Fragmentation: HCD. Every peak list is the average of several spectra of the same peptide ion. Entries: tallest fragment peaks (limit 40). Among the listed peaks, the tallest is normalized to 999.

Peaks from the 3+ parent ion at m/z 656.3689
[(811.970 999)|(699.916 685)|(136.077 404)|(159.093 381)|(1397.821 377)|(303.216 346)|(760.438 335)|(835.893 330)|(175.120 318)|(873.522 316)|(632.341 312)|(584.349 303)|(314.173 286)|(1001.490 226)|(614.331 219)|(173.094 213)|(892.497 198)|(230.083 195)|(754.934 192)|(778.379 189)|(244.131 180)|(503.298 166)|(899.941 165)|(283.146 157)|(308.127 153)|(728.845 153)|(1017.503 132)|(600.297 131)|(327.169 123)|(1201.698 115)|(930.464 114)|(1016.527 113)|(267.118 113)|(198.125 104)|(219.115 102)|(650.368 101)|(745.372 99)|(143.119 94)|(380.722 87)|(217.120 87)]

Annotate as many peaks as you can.
y1 175.120
y2 303.216
y4 503.298
y5 632.341
y6 760.438
y6^2 380.722
y7 873.522
y10 1201.698
y12 1397.821
y14^2 811.970
y15^3 584.349
b3^2 173.094
y5-18 614.331
y13-17^2 754.934
b3-18 327.169
precursor-18^3 650.368
int. DK 244.131

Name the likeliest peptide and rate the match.
1) TDKPQPVNTLLKEAEKR [0.99]